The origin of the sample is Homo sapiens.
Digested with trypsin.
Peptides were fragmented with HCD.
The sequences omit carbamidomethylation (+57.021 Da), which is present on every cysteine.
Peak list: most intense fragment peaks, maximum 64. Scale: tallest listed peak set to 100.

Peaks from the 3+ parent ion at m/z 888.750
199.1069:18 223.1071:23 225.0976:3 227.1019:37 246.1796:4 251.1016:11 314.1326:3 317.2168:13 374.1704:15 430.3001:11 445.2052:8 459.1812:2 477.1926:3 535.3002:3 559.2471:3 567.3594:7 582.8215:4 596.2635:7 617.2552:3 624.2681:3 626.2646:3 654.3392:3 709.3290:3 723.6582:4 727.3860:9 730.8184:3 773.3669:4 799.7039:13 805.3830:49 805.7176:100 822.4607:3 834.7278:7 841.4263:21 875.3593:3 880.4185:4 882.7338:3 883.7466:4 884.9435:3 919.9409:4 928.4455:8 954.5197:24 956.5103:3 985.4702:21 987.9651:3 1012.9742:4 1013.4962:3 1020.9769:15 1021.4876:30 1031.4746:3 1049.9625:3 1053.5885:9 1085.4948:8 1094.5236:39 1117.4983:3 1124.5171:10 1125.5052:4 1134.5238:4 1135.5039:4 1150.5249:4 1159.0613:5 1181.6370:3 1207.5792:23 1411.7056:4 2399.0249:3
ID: YSPEFANSNDKDDQVLNCHLAVK
How sure: 99%
Formula: C114H174N32O40S
Monoisotopic mass: 2663.2286 Da
Backbone bonds with an ion: 17 of 22
Protein: Dehydrodolichyl diphosphate synthase complex subunit NUS1 (NUS1, Q96E22)
Protein positions: 167-189
Species: Homo sapiens
Residues the ladder does not order: Y1-S2, N9-K11, V22-K23
Annotated peaks: 199.1069 int PE-CO; 223.1071 a2; 227.1019 int PE; 246.1796 y2; 251.1016 b2; 314.1326 int SPE; 317.2168 y3; 374.1704 int PEF; 430.3001 y4; 445.2052 int PEFA; 459.1812 b4-H2O; 477.1926 b4; 559.2471 int PEFAN; 567.3594 y5; 582.8215 y10-NH3(2+); 624.2681 b5; 727.3860 y6; 805.3830 y21(3+); 805.7176 y21(3+) iso1; 841.4263 y7; 882.7338 parent-H2O(3+); 884.9435 y15(2+); 919.9409 y16-NH3(2+); 928.4455 y16(2+); 954.5197 y8; 985.4702 y17(2+); 1020.9769 y18(2+); 1021.4876 y18(2+) iso1; 1053.5885 y9; 1094.5236 y19(2+); 1150.5249 y20-NH3(2+); 1159.0613 y20(2+); 1181.6370 y10; 1207.5792 y21(2+); 1411.7056 y12